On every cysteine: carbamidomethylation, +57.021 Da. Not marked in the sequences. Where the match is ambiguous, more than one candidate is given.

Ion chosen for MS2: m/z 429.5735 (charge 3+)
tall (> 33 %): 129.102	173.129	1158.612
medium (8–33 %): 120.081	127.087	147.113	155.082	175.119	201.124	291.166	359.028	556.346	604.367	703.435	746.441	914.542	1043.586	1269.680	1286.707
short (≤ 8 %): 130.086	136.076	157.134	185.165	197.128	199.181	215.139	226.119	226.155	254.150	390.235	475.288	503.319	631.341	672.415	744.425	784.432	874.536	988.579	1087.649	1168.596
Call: KDEIEREVLR (99%)
PTMs: none
Formula: C54H95N17O19
Calculated mass: 1285.6990 Da
Mass error: -0.3 ppm
Share of listed intensity explained: 33%
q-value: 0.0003
Peaks accounted for:
y(1)	175.119
y(5)	672.415
y(7)	914.542
y(8)	1043.586
y(9)	1158.612
y(6)-NH3	784.432
b(2)-H2O	226.119
prec	1286.707

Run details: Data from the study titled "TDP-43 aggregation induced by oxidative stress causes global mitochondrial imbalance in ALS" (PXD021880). The sample comes from Mus musculus. The sample was digested using trypsin. Which instrument? Q Exactive HF. Fragment m/z values are singly charged equivalents where a charge could be assigned, and as recorded otherwise.